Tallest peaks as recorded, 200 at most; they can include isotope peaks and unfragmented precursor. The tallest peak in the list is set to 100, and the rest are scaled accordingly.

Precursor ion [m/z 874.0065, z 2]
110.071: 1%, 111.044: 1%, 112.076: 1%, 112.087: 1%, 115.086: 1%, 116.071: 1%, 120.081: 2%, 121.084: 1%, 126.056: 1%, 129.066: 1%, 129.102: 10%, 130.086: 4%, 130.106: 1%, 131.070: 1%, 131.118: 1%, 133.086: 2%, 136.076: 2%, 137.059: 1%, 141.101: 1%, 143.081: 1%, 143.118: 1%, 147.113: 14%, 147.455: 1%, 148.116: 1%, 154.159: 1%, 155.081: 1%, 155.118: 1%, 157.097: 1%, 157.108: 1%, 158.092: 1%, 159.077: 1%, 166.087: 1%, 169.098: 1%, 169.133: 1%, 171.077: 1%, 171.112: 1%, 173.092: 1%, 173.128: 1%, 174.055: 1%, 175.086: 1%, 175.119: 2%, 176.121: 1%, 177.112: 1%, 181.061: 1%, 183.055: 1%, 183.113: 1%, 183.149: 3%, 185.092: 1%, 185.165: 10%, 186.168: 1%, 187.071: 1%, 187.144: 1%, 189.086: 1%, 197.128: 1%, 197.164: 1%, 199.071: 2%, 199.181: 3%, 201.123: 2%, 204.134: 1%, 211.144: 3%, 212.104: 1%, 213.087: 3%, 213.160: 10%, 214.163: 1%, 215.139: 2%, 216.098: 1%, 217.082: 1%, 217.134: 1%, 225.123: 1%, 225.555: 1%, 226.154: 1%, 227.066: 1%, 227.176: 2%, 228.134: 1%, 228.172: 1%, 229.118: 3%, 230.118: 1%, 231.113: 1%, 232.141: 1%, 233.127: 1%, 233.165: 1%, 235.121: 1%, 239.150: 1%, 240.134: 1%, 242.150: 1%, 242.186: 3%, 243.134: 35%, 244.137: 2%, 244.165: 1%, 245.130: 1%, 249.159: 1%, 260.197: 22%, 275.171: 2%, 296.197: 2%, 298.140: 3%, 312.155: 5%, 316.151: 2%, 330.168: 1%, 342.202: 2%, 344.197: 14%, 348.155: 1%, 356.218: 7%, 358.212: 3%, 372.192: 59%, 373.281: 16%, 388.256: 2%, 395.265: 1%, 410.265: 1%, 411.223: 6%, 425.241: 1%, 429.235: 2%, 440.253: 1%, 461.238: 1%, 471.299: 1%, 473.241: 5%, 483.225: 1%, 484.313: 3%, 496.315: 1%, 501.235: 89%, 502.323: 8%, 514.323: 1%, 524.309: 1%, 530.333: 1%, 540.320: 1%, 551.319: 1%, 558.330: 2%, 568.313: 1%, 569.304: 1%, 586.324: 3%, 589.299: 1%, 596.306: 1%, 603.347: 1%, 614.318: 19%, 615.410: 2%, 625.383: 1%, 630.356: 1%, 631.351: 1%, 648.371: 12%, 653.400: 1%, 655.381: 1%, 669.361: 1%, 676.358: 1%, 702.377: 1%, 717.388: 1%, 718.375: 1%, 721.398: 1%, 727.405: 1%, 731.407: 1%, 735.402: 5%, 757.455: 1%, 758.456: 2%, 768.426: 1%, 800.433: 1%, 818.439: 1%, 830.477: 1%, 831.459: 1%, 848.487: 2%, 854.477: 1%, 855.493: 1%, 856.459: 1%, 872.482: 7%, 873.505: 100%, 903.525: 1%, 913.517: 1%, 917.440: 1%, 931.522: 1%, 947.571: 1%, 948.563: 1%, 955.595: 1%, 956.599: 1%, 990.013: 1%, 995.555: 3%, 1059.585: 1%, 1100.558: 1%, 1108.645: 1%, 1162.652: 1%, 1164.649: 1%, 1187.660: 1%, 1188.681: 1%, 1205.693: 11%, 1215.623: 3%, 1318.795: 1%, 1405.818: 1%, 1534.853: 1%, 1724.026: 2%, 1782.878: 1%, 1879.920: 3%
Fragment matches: 147.113 y1 +K, 275.171 y2 +Q, 388.256 y3 +L, 551.319 y4 +Y, 648.371 y5 +P, 735.402 y6 +S, 848.487 y7 +L, 995.555 y8 +F, 1108.645 y9 +L, 1205.693 y10 +P, 603.347 y10(2+), 1405.818 y12 +SL, 1534.853 y13 +E, 213.160 b2 +IV, 342.202 b3 +E, 429.235 b4 +S, 129.102 y1-H2O, 130.086 y1-NH3, 631.351 y5-NH3, 717.388 y6-H2O, 718.375 y6-NH3, 830.477 y7-H2O, 831.459 y7-NH3, 411.223 b4-H2O, 524.309 b5-H2O, 185.165 a2, 298.140 internal VES-H2O, 312.155 internal ESL-H2O, 316.151 internal VES, 330.168 internal ESL, 348.155 internal SPY, 358.212 internal PLF, 461.238 internal LSPY, 471.299 internal LPLF, 558.330 internal PLFLS, 655.381 internal PLFLSP, 120.081 imm. F, 136.076 imm. Y, 121.084 imm. F 13C, 130.106 y1-H2O 13C, 148.116 y1 13C, 186.168 a2 13C, 214.163 b2 13C
Best candidate: IVESLPLFLSPYLQK
Reliability: near certain
Competing matches: n/a
Modifications: none
Elemental formula: C85H135N17O22
Monoisotopic mass: 1745.9968 Da
Bond coverage: 13 of 14
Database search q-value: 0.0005
Residues the ladder does not order: I1-V2

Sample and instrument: Species listed for the study: Spodoptera frugiperda and Trichoplusia ni. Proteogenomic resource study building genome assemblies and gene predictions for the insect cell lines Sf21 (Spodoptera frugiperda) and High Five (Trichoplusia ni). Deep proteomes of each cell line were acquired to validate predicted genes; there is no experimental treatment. Proteolysis was carried out with trypsin. Multiply charged fragments may be listed at their singly charged m/z, since the data were charge-deconvoluted.